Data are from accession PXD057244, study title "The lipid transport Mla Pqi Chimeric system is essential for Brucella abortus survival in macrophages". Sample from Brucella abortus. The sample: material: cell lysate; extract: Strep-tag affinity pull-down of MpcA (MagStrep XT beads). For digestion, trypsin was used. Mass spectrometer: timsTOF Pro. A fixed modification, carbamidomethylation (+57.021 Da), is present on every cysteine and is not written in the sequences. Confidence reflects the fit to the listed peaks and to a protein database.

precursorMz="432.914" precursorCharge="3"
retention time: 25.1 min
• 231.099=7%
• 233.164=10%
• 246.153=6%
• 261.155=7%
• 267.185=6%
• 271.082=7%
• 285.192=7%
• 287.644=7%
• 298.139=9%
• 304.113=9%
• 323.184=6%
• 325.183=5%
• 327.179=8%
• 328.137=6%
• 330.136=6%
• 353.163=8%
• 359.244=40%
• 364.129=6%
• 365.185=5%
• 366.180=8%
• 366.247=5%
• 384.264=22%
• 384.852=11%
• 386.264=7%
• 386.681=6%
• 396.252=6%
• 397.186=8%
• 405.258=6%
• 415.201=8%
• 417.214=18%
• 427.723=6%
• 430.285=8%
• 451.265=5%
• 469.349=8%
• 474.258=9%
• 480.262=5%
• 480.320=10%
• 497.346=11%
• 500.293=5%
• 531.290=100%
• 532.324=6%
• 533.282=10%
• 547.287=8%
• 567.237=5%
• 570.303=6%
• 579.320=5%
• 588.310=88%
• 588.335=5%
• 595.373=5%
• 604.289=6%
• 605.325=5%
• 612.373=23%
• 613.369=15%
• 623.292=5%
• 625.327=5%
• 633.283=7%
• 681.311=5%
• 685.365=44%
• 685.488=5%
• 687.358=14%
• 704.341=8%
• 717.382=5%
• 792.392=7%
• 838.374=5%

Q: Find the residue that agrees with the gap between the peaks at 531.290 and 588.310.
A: Observed difference: 57.020. Matching residue: glycine (G). Residue mass: 57.021.

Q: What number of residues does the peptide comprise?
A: 13 residues long.

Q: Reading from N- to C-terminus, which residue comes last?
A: It is arginine (R).

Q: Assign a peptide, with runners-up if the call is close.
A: KGVVIDPGGDLAR - 99%

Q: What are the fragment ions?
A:
- 246.153: y2
- 267.185: b3-H2O
- 285.192: b3
- 359.244: y3
- 366.247: b4-H2O
- 384.264: b4
- 469.349: a5
- 480.320: b5-NH3
- 497.346: b5
- 531.290: y5
- 570.303: y6-H2O
- 588.310: y6
- 612.373: b6
- 685.365: y7

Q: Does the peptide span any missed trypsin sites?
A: The chain stayed uncut after K1, which makes 1.